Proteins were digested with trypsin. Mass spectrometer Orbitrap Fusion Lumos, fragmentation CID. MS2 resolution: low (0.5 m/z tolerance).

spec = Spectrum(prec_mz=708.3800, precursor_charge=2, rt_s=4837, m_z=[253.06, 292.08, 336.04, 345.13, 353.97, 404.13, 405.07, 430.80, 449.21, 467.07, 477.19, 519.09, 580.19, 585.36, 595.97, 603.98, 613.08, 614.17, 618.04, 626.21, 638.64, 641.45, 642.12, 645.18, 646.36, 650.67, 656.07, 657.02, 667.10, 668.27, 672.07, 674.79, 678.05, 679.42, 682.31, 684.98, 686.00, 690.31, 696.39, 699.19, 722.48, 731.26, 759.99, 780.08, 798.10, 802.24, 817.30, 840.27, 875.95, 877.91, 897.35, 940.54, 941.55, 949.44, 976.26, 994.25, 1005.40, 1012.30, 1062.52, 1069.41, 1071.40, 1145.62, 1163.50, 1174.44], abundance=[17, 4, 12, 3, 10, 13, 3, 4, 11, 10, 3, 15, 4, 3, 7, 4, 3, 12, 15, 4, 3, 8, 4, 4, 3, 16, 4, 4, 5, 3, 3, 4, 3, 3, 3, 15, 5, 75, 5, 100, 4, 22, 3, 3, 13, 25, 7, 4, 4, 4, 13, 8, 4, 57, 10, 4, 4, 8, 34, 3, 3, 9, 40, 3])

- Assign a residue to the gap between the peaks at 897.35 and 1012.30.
  The observed gap, 114.95, agrees with the residue mass of aspartate (D), 115.03.

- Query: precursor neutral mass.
  1414.745 Da, from (m/z − 1.00728) × 2.

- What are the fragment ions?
  404.13 (y4); 519.09 (y5 +D); 731.26 (y7 +LV); 802.24 (y8 +A); 949.44 (y9 +F); 1062.52 (y10 +L); 1163.50 (y11 +T); 650.67 (y12++ +H); 253.06 (b2 +DH); 353.97 (b3 +T); 467.07 (b4 +L); 614.17 (b5 +F); 897.35 (b8 +ALV); 1012.30 (b9 +D); 1069.41 (b10 +G); 336.04 (b3-H2O); 667.10 (b6-H2O); 994.25 (b9-H2O); 449.21 (b8++ or b4-H2O); 699.19 (prec-H2O++); 405.07 (y4 iso1)

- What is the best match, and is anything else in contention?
  DHTLFALVDGTVK, 99%